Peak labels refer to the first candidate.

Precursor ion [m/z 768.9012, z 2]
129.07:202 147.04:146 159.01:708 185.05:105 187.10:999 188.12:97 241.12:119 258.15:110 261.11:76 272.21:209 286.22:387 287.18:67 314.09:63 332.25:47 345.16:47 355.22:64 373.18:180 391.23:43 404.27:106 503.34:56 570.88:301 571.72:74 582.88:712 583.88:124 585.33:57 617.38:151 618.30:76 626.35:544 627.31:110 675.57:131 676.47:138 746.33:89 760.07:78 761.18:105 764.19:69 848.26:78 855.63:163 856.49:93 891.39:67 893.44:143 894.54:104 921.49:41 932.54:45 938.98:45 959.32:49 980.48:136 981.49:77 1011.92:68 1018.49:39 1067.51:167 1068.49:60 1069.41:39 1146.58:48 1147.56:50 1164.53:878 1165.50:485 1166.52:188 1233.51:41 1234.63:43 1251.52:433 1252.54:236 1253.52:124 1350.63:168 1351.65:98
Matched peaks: [(129.07, "y1-H2O"), (147.04, "y1"), (159.01, "a2"), (187.10, "b2"), (258.15, "a3 or y2-H2O"), (286.22, "b3"), (345.16, "a4"), (355.22, "b4-H2O"), (373.18, "b4"), (404.27, "y3"), (503.34, "y4"), (582.88, "y10 2+"), (617.38, "y5"), (618.30, "y5 13C"), (626.35, "y11 2+"), (746.33, "y6"), (760.07, "prec-H2O 2+"), (893.44, "y7"), (894.54, "y7 13C"), (980.48, "y8"), (981.49, "y8 13C"), (1067.51, "y9"), (1068.49, "y9 13C"), (1146.58, "y10-H2O"), (1147.56, "y10-NH3"), (1164.53, "y10"), (1165.50, "y10 13C"), (1233.51, "y11-H2O"), (1234.63, "y11-NH3"), (1251.52, "y11"), (1252.54, "y11 13C"), (1350.63, "y12"), (1351.65, "y12 13C")]
First choice: SVVSPSSFENVKEK
Confidence in the match: secure
Not ruled out: none in contention
PTMs: none; Precursor mass error: +3.1 ppm; Share of listed intensity explained: 72%; Bond coverage: 11 of 13; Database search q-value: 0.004; Precursor neutral mass: 1535.788 Da; Termini: one end was not made by the enzyme; Order taken from the database: S1-V2, K12-E13

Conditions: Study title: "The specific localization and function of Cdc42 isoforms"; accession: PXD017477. The sample derives from Homo sapiens. The study asks whether the two splice isoforms of CDC42, the ubiquitous (CDC42u) and the brain isoform (CDC42b), bind different partners. GFP-tagged constitutively active forms of each isoform, and a GFP-only control, were expressed in HEK cells and pulled down with GFP-Trap beads. Co-precipitated proteins were identified by LC-MS/MS with 4 replicates per condition. GFP-Trap pull-down from transfected HEK cell lysates, on-bead trypsin/LysC digestion, C18 StageTip desalting; nanoLC C18 50 cm, 100 min gradient, Orbitrap Fusion with HCD and ion-trap MS/MS; Sequest HT/Proteome Discoverer search results (.msf). The proteins underwent trypsin digestion. Instrument and fragmentation method: Orbitrap Fusion, HCD. Low-resolution MS/MS; allow 0.5 m/z on fragment masses.